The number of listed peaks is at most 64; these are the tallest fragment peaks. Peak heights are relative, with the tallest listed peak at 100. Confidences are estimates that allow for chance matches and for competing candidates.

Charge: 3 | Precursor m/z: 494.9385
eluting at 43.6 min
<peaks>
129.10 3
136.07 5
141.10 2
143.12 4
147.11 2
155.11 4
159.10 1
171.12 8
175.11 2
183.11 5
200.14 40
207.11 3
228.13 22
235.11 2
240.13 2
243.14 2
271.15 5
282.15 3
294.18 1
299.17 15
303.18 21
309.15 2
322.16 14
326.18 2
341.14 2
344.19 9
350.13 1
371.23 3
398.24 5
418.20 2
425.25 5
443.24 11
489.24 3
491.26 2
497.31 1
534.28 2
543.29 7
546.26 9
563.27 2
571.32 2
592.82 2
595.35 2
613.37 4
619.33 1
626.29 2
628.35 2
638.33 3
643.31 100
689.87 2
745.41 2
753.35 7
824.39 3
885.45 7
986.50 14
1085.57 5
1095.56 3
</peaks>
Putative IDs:
1. NLAVVTK[+114.0429]PGADQR (prob. 90%)
Modified residues: a diglycine remnant of ubiquitin on K7
Formula: C62H107N21O21
Theoretical neutral mass: 1481.7950 Da
Precursor mass error: -0.9 ppm
Explained intensity: 74%
Cleavages seen: 10 of 12
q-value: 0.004
Observed mass: 1481.794 Da
Order taken from the database: N1-L2, Q12-R13
Peak identities:
643.31 y(6)
200.14 a(2)
228.13 b(2)
303.18 y(2)
299.17 b(3)
322.16 y(6)^2
986.50 y(8)
546.26 y(5)
344.19 TK[+114.0429] internal
885.45 y(7)
543.29 y(9)^2
398.24 b(4)
1085.57 y(9)
489.24 y(4)
371.23 AVVT internal
534.28 y(9)-H2O^2
592.82 y(10)^2
626.29 y(6)-NH3
341.14 PGAD internal
628.35 y(11)^2
418.20 y(3)
326.18 TK[+114.0429]-H2O internal
619.33 y(11)-H2O^2
497.31 b(5)

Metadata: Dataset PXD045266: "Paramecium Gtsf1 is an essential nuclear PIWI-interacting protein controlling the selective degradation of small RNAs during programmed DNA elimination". The specimen is from Paramecium triaurelia. Conditions of this sample: strain: 51; material: whole cells; time: about 1.5 h before onset of autogamy; extract: anti-FLAG immunoprecipitation. Digestion protease: trypsin. The instrument used was LTQ Orbitrap Elite.